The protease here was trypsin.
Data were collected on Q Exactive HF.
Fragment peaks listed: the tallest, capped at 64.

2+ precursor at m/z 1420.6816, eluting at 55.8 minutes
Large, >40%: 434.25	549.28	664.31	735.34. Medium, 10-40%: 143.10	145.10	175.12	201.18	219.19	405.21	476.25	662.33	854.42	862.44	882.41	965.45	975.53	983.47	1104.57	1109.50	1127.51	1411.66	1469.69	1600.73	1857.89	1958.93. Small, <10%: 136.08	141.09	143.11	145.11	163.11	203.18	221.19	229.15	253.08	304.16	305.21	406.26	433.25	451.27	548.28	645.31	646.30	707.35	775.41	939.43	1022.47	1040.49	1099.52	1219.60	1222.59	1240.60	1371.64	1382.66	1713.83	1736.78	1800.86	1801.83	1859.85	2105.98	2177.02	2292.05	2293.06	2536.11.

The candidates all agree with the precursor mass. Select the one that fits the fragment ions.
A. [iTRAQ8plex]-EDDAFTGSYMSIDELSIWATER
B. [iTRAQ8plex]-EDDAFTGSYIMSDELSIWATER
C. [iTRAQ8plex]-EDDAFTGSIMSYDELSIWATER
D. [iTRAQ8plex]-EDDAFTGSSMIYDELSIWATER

[iTRAQ8plex]-EDDAFTGSIMSYDELSIWATER, candidate C.

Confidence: highly likely, 90%
Assigned peaks: 136.08: Imm-Y, 175.12: y1, 304.16: y2, 405.21: y3, 406.26: a1, 434.25: b1, 476.25: y4, 549.28: b2, 645.31: y5-NH3, 646.30: b3-H2O, 662.33: y5, 664.31: b3, 707.35: a4, 735.34: b4, 775.41: y6, 854.42: a5, 862.44: y7, 882.41: b5, 965.45: b6-H2O, 975.53: y8, 983.47: b6, 1022.47: b7-H2O, 1040.49: b7, 1099.52: a8, 1104.57: y9, 1109.50: b8-H2O, 1127.51: b8, 1219.60: y10, 1222.59: b9-H2O, 1240.60: b9, 1371.64: b10, 1382.66: y11, 1411.66: p-H2O(2+), 1469.69: y12, 1600.73: y13, 1713.83: y14, 1736.78: b13, 1800.86: y15, 1857.89: y16, 1958.93: y17, 2105.98: y18, 2177.02: y19, 2292.05: y20, 2293.06: y20 M+1